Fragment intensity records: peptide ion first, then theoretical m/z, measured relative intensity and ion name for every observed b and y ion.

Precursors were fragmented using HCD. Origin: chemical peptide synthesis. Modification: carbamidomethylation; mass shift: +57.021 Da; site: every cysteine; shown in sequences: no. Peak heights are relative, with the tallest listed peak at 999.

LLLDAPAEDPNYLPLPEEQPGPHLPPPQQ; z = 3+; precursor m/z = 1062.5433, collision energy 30
147.076; 168 y(1)
227.175; 159 b(2)
340.259; 22 b(3)
372.188; 163 y(3)
455.286; 58 b(4)
469.241; 282 y(4)
526.324; 151 b(5)
534.285; 41 y(10) 2+
566.293; 999 y(5)
679.377; 37 y(6)
775.884; 413 y(14) 2+
823.456; 81 b(8)
880.952; 161 y(16) 2+
913.489; 22 y(8)
937.494; 22 y(17) 2+
938.483; 200 b(9)
970.510; 40 y(9)
1067.563; 395 y(10)
1124.573; 16 y(20) 2+
1149.579; 206 b(11)
1195.622; 224 y(11)
1312.642; 144 b(12)
1407.721; 43 b(26) 2+
1425.726; 90 b(13)
1550.760; 205 y(14)
1760.897; 105 y(16)

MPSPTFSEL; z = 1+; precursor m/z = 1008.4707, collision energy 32
229.101; 199 b(2)
261.145; 59 y(2)
316.133; 349 b(3)
348.177; 72 y(3)
413.185; 91 b(4)
495.245; 134 y(4)
514.233; 269 b(5)
596.293; 24 y(5)
661.301; 261 b(6)
693.345; 999 y(6)
748.333; 104 b(7)
780.377; 135 y(7)
877.430; 337 y(8)

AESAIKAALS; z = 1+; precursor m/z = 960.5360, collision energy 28
201.087; 57 b(2)
288.119; 94 b(3)
290.171; 6 y(3)
359.156; 686 b(4)
472.240; 595 b(5)
489.303; 500 y(5)
600.335; 133 b(6)
602.387; 101 y(6)
671.372; 871 b(7)
673.424; 28 y(7)
742.409; 999 b(8)
760.456; 62 y(8)
855.493; 796 b(9)

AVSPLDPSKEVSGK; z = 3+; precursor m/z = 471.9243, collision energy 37
147.113; 180 y(1)
171.113; 665 b(2)
204.134; 220 y(2)
258.145; 103 b(3)
291.166; 356 y(3)
324.190; 14 y(6) 2+
355.198; 8 b(4)
367.706; 30 y(7) 2+
390.235; 265 y(4)
416.232; 699 y(8) 2+
473.746; 135 y(9) 2+
519.277; 261 y(5)
530.288; 73 y(10) 2+
578.814; 203 y(11) 2+
583.309; 6 b(6)
622.330; 104 y(12) 2+
647.372; 168 y(6)
734.404; 224 y(7)
767.393; 13 b(8)
831.457; 999 y(8)
946.484; 263 y(9)
1059.568; 123 y(10)
1156.621; 5 y(11)